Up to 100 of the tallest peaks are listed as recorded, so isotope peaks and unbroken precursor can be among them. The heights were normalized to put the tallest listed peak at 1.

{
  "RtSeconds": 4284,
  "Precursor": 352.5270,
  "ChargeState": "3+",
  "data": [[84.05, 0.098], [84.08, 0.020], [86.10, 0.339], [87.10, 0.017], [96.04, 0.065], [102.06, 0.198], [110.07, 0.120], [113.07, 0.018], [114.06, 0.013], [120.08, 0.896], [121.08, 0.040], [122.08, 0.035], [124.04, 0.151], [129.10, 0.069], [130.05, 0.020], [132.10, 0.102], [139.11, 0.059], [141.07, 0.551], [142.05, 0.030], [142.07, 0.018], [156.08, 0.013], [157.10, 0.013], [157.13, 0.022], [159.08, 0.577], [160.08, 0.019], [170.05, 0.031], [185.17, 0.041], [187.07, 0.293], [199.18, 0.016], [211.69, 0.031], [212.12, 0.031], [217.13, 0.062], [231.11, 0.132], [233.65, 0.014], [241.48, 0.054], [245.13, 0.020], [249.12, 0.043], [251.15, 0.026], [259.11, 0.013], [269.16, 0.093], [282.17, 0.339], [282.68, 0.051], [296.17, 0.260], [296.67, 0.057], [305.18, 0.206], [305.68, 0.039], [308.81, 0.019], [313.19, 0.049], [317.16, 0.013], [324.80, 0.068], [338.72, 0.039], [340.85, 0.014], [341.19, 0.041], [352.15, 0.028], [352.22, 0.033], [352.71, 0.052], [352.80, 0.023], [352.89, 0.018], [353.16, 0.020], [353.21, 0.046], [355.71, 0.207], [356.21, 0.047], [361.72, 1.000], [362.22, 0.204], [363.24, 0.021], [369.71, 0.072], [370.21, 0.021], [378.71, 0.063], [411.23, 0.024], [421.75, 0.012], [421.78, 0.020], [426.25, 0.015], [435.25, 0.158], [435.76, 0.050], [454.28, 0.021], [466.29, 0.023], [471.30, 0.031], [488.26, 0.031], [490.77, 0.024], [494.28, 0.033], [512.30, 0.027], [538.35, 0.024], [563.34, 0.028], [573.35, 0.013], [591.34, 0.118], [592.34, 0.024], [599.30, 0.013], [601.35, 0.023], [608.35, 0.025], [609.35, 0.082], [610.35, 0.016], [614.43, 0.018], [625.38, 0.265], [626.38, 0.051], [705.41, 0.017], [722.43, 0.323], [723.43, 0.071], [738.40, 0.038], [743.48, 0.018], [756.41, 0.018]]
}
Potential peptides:
1. GEFPSRIHL, 0.99
Modifications: none; Molecular formula: C48H74N14O13; Calculated monoisotopic mass: 1054.5560 Da; Precursor error: +3.0 ppm; Explained intensity: 60%; Backbone bonds with an ion: 6 of 8; Protein: F-box DNA helicase 1 (FBH1, Q8NFZ0); Organism: Homo sapiens; Precursor neutral mass: 1054.559 Da; Order not fixed by the main ion series: G1-E2, R6-I7
Annotation: 132.10 y1, 269.16 y2, 538.35 y4, 625.38 y5, 313.19 y5^2, 722.43 y6, 361.72 y6^2, 241.48 y6^3, 435.25 y7^2, 187.07 b2, 251.15 y2-H2O, 608.35 y5-NH3, 705.41 y6-NH3, 426.25 y7-H2O^2, 490.77 y8-H2O^2, 159.08 a2, 217.13 int. FP-CO, 245.13 int. FP, 341.19 int. PSR, 454.28 int. PSRI, 488.26 int. FPSR, 494.28 int. SRIH, 591.34 int. PSRIH, 84.05 imm. E-H2O, 86.10 imm. L/I, 102.06 imm. E, 110.07 imm. H, 120.08 imm. F, 87.10 imm. L/I 13C, 121.08 imm. F 13C, 160.08 a2 13C, 362.22 y6^2 13C, 435.76 y7^2 13C, 592.34 int. PSRIH 13C, 626.38 y5 13C, 723.43 y6 13C

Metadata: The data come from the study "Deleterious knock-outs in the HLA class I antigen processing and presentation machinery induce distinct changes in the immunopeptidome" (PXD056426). Source species: Homo sapiens. The analysis was done without digesting the sample with a protease. Fragmentation was carried out by HCD, with Q Exactive HF as the instrument.